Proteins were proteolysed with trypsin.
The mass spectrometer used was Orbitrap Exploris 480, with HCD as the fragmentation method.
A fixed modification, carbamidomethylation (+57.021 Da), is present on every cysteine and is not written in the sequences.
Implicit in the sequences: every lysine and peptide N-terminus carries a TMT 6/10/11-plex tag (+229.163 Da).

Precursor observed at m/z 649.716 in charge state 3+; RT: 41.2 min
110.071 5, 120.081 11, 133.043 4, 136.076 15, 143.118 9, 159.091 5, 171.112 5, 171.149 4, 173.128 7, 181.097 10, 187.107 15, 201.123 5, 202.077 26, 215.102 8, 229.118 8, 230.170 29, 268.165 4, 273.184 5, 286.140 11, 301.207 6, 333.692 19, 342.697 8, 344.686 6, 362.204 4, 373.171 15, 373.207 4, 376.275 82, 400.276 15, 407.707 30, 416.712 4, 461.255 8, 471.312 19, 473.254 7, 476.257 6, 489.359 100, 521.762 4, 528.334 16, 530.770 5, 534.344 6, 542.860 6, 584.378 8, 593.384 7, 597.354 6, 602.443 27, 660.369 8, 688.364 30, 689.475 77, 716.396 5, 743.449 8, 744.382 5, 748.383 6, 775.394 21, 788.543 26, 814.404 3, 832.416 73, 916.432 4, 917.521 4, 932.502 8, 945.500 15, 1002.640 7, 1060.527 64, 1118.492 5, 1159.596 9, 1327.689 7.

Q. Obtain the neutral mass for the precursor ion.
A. Taking the proton mass 1.00728 off the m/z and then multiplying by 3 gives 1946.126 Da.

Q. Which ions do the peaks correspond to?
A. 376.275 (y1 +K), 489.359 (y2 +L), 602.443 (y3 +I), 689.475 (y4 +S), 788.543 (y5 +V), 1002.640 (y7 +DV), 301.207 (b1 +A), 400.276 (b2 +V), 471.312 (b3 +A), 528.334 (b4 +G), 688.364 (b5 +C), 775.394 (b6 +S), 832.416 (b7 +G), 945.500 (b8 +I), 1060.527 (b9 +D), 1159.596 (b10 +V), 814.404 (b7-H2O), 1327.689 (b12-H2O), 660.369 (a5), 143.118 (internal VA-CO), 171.112 (internal VA), 173.128 (internal SI-CO), 187.107 (internal VS), 201.123 (internal SI), 215.102 (internal DV), 229.118 (internal ID), 286.140 (internal GID), 373.171 (internal SGID), 133.043 (immonium C(cam)), 230.170 (tag ion)

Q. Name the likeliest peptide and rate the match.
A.
  AVAGCSGIDVVSILK | 99%

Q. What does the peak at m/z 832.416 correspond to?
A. The m/z 832.416 peak is b7, meaning the first 7 residues (AVAGCSG), charge 1+.

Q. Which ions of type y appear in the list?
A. y1, y2, y3, y4, y5 and y7.

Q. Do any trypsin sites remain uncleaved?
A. Zero missed sites.